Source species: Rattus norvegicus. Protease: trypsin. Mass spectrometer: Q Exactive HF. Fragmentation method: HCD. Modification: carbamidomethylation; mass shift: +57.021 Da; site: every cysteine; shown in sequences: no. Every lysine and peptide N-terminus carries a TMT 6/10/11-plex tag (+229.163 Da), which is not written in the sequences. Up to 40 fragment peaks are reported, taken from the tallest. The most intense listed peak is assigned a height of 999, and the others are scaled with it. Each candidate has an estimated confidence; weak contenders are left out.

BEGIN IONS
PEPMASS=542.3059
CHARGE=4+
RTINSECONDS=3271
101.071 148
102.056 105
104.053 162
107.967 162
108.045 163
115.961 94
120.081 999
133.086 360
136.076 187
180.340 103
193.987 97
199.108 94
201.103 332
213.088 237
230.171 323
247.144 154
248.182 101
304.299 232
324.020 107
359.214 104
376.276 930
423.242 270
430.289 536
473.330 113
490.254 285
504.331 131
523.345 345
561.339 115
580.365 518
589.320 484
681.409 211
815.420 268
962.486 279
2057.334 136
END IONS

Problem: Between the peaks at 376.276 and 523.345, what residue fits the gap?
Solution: The spacing comes out at 147.069. That corresponds to phenylalanine (F), residue mass 147.068.

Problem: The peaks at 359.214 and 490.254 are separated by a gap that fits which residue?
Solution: They sit 131.040 apart, and that matches methionine (M) (residue mass 131.040).

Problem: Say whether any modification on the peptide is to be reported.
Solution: Modifications to report: none.

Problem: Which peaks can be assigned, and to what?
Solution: 376.276 is y1 +K; 523.345 is y2 +F; 580.365 is y3 +G; 681.409 is y4 +T; 359.214 is b1 +E; 490.254 is b2 +M; 589.320 is b3 +V; 815.420 is b5 +PE; 962.486 is b6 +F; 213.088 is internal PD; 247.144 is internal FV; 102.056 is immonium E; 104.053 is immonium M; 120.081 is immonium F; 230.171 is cleaved tag

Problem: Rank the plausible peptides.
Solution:
1. EMVPEFVVPDLTGFK: confident

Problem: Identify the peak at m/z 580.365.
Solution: m/z 580.365 corresponds to y3, i.e. the last 3 residues (GFK), charge 1+.

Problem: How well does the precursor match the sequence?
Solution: Calculation gives m/z 542.3035, hence an error of +4.5 ppm.

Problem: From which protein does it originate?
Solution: Large ribosomal subunit protein mL41 (Mrpl41, Q5BJX1), residues 52 to 66; the same sequence is also encoded elsewhere (other genes: 1).